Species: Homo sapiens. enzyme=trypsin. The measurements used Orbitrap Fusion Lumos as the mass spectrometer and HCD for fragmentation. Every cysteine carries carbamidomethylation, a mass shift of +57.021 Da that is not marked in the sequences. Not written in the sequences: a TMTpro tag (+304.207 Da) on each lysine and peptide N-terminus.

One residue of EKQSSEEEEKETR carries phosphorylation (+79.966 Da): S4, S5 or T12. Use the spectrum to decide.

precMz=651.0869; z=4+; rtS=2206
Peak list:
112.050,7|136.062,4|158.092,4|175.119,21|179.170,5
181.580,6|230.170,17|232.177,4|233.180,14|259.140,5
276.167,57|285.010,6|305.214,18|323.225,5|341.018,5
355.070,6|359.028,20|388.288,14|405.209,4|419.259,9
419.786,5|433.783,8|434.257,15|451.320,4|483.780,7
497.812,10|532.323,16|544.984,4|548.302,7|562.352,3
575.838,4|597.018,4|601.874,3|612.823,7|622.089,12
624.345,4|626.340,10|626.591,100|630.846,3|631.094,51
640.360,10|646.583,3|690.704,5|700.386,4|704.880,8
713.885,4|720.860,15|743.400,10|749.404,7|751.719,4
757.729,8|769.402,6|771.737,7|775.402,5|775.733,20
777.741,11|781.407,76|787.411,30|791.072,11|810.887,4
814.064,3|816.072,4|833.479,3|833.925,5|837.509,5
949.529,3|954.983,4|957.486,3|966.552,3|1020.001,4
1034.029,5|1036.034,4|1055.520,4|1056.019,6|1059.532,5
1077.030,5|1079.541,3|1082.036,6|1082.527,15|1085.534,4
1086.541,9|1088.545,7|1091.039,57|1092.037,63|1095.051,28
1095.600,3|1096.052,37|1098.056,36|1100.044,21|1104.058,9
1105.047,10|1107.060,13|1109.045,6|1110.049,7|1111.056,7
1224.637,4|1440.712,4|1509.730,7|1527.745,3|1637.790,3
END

The modification sits at S4, so the peptide is EKQS[+79.9663]SEEEEKETR. S4, not S5, is consistent with y9^2+ at 720.860 and y9 at 1440.712. y2 at 276.167, y4^2+ at 419.259 and y9^2+ at 720.860 can be explained by S4 but not by T12.

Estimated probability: 0.99
Fragment assignments:
- precursor-H3PO4^4+, 626.591
- y2, 276.167
- y1, 175.119
- whole tag, 305.214
- b4-H3PO4^2+, 532.323
- y9^2+, 720.860
- b1, 434.257
- b3^2+, 497.812
- b6-H3PO4^2+, 640.360
- y4^2+, 419.259
- b7-H3PO4^2+, 704.880
- b2^2+, 433.783
- y6^2+, 548.302
- y7^2+, 612.823
- y5^2+, 483.780
- y10-H3PO4, 1509.730
- b8-H3PO4^2+, 769.402
- b9-H3PO4^2+, 833.925
- y2-NH3, 259.140
- y4, 837.509
- y9, 1440.712
- y7, 1224.637
- b5-H3PO4^2+, 575.838
- y1-NH3, 158.092
- y3, 405.209
- y5, 966.552
- y11-H3PO4, 1637.790
- precursor-H2O^4+, 646.583
- y6, 1095.600
- y5-NH3, 949.529